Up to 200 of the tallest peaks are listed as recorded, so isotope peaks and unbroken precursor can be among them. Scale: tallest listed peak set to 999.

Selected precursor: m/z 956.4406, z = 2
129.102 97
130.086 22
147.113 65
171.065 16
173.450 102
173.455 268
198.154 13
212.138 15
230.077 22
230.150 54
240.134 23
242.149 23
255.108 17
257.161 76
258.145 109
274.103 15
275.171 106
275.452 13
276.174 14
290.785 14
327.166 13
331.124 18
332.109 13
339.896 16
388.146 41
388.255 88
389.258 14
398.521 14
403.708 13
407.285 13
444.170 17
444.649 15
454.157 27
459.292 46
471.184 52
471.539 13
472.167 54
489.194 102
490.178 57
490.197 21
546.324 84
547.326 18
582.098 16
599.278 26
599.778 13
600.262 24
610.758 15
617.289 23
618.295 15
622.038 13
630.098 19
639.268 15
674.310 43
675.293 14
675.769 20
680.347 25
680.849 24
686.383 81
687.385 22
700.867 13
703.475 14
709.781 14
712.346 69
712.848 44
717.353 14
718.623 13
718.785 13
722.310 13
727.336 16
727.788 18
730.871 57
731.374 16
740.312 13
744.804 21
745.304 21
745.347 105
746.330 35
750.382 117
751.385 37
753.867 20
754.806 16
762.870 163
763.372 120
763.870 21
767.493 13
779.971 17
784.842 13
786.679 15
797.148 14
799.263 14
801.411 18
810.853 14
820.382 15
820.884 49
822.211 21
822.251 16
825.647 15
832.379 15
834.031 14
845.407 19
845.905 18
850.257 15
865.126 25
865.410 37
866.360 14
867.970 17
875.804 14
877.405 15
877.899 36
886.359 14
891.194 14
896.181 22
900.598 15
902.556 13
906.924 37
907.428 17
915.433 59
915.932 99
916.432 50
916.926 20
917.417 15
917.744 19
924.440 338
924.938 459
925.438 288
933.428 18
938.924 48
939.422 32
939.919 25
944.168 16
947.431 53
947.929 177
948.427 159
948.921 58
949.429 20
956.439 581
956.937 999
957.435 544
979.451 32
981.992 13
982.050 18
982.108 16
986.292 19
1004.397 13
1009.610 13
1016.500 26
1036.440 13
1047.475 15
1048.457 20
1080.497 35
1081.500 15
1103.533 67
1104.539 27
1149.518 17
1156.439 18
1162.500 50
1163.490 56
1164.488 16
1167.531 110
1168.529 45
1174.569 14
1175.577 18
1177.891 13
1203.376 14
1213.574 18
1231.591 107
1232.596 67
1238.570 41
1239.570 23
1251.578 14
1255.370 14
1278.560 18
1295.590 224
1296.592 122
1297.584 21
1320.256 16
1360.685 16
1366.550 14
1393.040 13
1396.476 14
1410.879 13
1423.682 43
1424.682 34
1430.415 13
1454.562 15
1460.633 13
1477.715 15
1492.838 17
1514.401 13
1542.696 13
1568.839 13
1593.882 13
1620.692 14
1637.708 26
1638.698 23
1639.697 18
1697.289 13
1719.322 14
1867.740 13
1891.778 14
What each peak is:
- y1, 147.113
- y2, 275.171
- y3, 388.255
- y4, 459.292
- y5, 546.324
- y7, 750.382
- y8, 865.410
- y9, 979.451
- y10, 1080.497
- y11, 1167.531
- y12, 1238.570
- y13, 1295.590
- y14, 1423.682
- y14^2, 712.346
- y15^2, 762.870
- y16^2, 820.382
- y17^2, 877.405
- b4, 388.146
- b5, 489.194
- b6, 617.289
- b7, 674.310
- b8, 745.347
- b9, 832.379
- b10, 933.428
- b11, 1047.475
- b12, 1162.500
- b14, 1366.550
- b17, 1637.708
- y1-18, 129.102
- y1-17, 130.086
- y2-18, 257.161
- y2-17, 258.145
- y7-64, 686.383
- y8-64, 801.411
- y10-64, 1016.500
- y11-64, 1103.533
- y11-18, 1149.518
- y12-64, 1174.569
- y13-64, 1231.591
- y13-17, 1278.560
- y14-64^2, 680.347
- y15-64^2, 730.871
- y15-18^2, 753.867
- y17-64^2, 845.407
- b3-18, 255.108
- b5-18, 471.184
- b5-17, 472.167
- b6-18, 599.278
- b6-17, 600.262
- b8-18, 727.336
- b15-17^2, 718.785
- b16-64, 1460.633
- b17-17, 1620.692
- a8, 717.353
- p-64^2, 924.440
- p-18^2, 947.431
- p-17^2, 947.929
- p^2, 956.439
- int. TK-18, 212.138
- int. ND, 230.077
- int. TK, 230.150
- int. LQ, 242.149
- int. TND, 331.124
- y2+i, 276.174
- y3+i, 389.258
- b5+i, 490.197
- y5+i, 547.326
- b6+i, 618.295
- y14-64^2+i, 680.849
- y7-64+i, 687.385
- y14^2+i, 712.848
- y15-64^2+i, 731.374
- y7+i, 751.385
- y15^2+i, 763.372
- y15^2+2i, 763.870
- y17-64^2+i, 845.905
- p-64^2+i, 924.938
- p-64^2+2i, 925.438
- p-17^2+i, 948.427
- p-17^2+2i, 948.921
- p-17^2+3i, 949.429
- p^2+i, 956.937
- p^2+2i, 957.435
- y10+i, 1081.500
- y11-64+i, 1104.539
- y11+i, 1168.529
- y12-64+i, 1175.577
- y13-64+i, 1232.596
- y12+i, 1239.570
- y13+i, 1296.592
- y13+2i, 1297.584
- y14+i, 1424.682
- b17+i, 1638.698
- b17+2i, 1639.697
Match: GTNDTKGASTNDGM(+15.99)SALQK, 0.99
Molecular formula: C74H126N24O33S; Theoretical neutral mass: 1910.8640 Da; Precursor error: +1.4 ppm; Explained intensity: 76%; Taxon: Sulfurospirillum multivorans; Neutral mass: 1910.867 Da

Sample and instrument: The study covers Sulfurospirillum multivorans and Sulfurospirillum cavolei NBRC 109482. Cells lysed by bead mill; crude extract run briefly into SDS gel, band excised, reduced, alkylated, trypsin digested, ZipTip desalted; nano-LC C18 90 min gradient, Orbitrap Fusion DDA with HCD. Conditions of this sample: material: cells; extract: crude extract, short SDS gel cleanup. Enzyme: trypsin. The fragmentation method was HCD, and the measurements were made on Orbitrap Fusion.